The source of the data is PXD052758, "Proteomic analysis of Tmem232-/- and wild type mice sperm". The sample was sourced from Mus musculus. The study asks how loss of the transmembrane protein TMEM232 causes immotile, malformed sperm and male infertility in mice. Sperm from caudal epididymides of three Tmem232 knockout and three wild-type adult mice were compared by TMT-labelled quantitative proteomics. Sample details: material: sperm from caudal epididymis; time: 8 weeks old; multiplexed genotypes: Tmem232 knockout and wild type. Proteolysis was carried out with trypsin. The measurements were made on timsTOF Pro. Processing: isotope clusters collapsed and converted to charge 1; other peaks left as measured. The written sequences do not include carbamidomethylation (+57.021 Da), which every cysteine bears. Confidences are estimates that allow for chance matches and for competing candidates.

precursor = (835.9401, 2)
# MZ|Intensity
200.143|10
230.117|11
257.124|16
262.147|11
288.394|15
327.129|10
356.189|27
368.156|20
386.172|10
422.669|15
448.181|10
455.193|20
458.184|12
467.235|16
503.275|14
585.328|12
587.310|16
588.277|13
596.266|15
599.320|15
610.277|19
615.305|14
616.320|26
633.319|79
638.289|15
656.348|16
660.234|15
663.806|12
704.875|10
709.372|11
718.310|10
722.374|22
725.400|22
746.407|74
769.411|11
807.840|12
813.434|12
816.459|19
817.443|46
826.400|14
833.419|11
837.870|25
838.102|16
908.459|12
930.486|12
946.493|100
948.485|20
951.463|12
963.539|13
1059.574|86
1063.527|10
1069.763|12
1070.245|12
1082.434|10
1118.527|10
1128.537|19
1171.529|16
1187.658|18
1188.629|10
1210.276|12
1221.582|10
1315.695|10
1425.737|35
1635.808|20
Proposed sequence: NLQQQLEALELESR
Chance of being right: 99%
Chemical formula: C70H119N21O26
Calculated mass: 1669.8635 Da
Cleavages seen: 8 of 13
Protein match: Coiled-coil domain-containing protein 141 (Ccdc141, E9Q8Q6)
Position in protein: 867-880
Organism: Mus musculus
Neutral mass: 1669.866 Da
Annotated peaks: [(262.15, "y2"), (633.32, "y5"), (746.41, "y6"), (817.44, "y7"), (946.49, "y8"), (1059.57, "y9"), (1315.70, "y11"), (722.37, "y12^2"), (356.19, "b3"), (725.40, "b6"), (615.31, "y5-18"), (1425.74, "y12-18"), (908.46, "b8-17"), (200.14, "a2"), (257.12, "int. QQ")]